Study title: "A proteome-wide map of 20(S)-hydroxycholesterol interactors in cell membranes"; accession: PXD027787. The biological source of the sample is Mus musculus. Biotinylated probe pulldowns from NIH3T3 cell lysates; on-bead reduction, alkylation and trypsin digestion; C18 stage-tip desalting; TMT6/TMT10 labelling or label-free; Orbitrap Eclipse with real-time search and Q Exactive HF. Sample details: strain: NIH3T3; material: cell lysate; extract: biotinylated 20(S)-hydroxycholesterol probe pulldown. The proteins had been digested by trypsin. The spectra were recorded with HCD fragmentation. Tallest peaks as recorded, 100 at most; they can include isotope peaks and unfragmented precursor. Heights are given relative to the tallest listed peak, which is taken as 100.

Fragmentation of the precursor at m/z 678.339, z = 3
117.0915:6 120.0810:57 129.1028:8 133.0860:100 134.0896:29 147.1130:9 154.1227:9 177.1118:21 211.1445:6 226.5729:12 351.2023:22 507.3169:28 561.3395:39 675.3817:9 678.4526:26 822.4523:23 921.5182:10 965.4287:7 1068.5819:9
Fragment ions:
| m/z | ion |
|---|---|
| 147.1130 | y(1) |
| 351.2023 | y(3) |
| 561.3395 | y(5) |
| 675.3817 | y(6) |
| 822.4523 | y(7) |
| 921.5182 | y(8) |
| 1068.5819 | y(9) |
| 965.4287 | b(9) |
| 129.1028 | y(1)-H2O |
| 211.1445 | PI internal |
| 120.0810 | immonium F |
Possible peptides: {"DKETGM[Oxidation]SSLFVFNPIFGK": "probable"}
PTMs: oxidation on M6 | Theoretical neutral mass: 2031.9976 Da | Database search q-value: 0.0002 | Protein match: ER membrane protein complex subunit 1 (Emc1, Q8C7X2) | Position in protein: 597-614 | Species: Mus musculus | Order taken from the database: D1-L9, P14-I15, F16-G17